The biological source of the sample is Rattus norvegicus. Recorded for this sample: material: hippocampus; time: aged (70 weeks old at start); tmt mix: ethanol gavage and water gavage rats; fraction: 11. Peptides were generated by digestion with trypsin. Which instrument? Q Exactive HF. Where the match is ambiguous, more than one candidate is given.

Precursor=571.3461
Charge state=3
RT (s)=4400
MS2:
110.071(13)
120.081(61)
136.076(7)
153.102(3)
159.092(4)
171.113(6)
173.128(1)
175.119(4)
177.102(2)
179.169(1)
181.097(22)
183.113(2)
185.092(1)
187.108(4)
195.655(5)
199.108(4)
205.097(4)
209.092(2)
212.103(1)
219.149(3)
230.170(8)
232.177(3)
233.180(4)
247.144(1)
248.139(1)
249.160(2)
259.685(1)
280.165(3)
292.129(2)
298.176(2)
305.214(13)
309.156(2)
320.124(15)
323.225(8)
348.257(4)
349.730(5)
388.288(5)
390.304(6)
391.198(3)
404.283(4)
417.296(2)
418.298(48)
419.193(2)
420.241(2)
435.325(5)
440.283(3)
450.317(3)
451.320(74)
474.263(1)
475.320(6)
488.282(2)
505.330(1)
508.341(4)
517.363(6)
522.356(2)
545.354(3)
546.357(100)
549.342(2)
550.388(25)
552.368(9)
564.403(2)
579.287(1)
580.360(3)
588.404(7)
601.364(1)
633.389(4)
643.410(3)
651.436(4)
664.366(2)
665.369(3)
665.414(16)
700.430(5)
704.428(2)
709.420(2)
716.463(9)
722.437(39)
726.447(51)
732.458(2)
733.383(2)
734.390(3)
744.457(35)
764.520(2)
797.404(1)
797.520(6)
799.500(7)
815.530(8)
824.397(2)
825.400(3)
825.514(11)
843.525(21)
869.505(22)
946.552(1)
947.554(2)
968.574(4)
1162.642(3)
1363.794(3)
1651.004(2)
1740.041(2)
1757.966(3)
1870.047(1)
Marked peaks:
120.081 → Imm-F
171.113 → int PT-CO
177.102 → int FG-CO
181.097 → int PT-H2O
199.108 → int PT
205.097 → int FG
219.149 → int VF-CO
247.144 → int VF
280.165 → int PTV-H2O
298.176 → int PTV
305.214 → cleaved tag
320.124 → int FGD
390.304 → a1
418.298 → b1
419.193 → int VFGD
451.320 → y1
546.357 → b2
550.388 → y2
643.410 → b3
665.414 → y3
704.428 → y4-H2O
716.463 → a4
722.437 → y4
726.447 → b4-H2O
744.457 → b4
815.530 → a5
825.514 → b5-H2O
843.525 → b5
869.505 → y5
968.574 → y6
1162.642 → b8
Candidate peptides:
1) [TMTpro]-IQPTVFGDVK[TMTpro]: 99%
Mods: a TMTpro tag on the N-terminus and a TMTpro tag on K10; Precursor mass error: -0.0 ppm; Intensity explained: 73%; Bond coverage: 9 of 9; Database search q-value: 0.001; From protein: Aldehyde dehydrogenase, mitochondrial (Aldh2, P11884); Observed mass: 1711.016 Da; Order taken from the database: none